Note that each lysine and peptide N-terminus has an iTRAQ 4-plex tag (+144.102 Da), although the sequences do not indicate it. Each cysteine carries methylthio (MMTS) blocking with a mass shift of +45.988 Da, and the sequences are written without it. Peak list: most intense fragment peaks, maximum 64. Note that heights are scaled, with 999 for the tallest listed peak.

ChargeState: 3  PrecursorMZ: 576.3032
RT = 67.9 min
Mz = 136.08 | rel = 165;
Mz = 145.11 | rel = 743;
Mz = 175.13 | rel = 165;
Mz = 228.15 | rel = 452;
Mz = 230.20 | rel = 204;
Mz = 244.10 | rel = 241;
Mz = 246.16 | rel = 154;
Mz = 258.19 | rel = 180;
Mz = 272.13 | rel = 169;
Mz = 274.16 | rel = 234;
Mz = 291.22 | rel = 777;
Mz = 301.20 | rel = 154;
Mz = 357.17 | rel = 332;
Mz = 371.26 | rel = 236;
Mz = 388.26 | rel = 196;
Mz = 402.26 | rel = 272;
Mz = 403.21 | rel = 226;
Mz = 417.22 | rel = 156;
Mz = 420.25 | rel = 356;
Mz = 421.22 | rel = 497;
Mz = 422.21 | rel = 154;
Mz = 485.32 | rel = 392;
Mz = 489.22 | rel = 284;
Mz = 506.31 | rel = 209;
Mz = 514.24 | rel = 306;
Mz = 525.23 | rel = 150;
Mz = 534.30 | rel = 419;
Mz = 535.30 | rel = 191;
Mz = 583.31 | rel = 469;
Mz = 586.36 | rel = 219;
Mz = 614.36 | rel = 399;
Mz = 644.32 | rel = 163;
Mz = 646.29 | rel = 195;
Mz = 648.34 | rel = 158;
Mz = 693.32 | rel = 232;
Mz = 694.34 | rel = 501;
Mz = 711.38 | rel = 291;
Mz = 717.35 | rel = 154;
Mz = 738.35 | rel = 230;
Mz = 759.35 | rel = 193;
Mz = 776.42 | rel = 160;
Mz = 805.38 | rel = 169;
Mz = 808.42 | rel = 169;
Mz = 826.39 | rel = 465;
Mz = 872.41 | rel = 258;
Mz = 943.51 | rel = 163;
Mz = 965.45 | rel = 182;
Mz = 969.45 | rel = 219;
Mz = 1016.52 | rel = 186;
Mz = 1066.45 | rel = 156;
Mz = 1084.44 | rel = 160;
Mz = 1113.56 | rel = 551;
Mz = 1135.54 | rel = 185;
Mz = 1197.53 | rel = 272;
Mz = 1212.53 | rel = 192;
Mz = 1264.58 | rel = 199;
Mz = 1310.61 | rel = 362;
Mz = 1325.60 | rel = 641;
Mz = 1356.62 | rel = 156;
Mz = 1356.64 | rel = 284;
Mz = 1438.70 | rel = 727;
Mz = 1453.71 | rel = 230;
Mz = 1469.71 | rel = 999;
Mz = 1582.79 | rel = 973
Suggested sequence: ILNEMRDQYEK, probability 99%
PTMs: only the fixed ones
Monoisotopic mass: 1725.8963 Da
Precursor error: -5.0 ppm
Bond coverage: 9 of 10
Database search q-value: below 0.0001
Observed mass: 1725.888 Da
Interpreted peaks: 291.22 is y1 | 420.25 is y2 | 583.31 is y3 | 711.38 is y4 | 826.39 is y5 | 1113.56 is y7 | 1356.64 is y9 | 1469.71 is y10 | 258.19 is b1 | 485.32 is b3 | 614.36 is b4 | 1016.52 is b7 | 694.34 is y4-NH3 | 230.20 is a1 | 136.08 is Y immonium

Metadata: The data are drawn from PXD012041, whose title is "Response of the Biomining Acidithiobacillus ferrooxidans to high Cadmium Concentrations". This one is from Acidithiobacillus ferrooxidans ATCC 53993. Sample conditions: strain: ATCC 53993; material: cells; itraq mix: control (114), adapted to 100 mM CdSO4 (115), 60 min shock in 75 mM CdSO4 (116). The protease used was trypsin. Tandem mass spectra were obtained on TripleTOF 5600.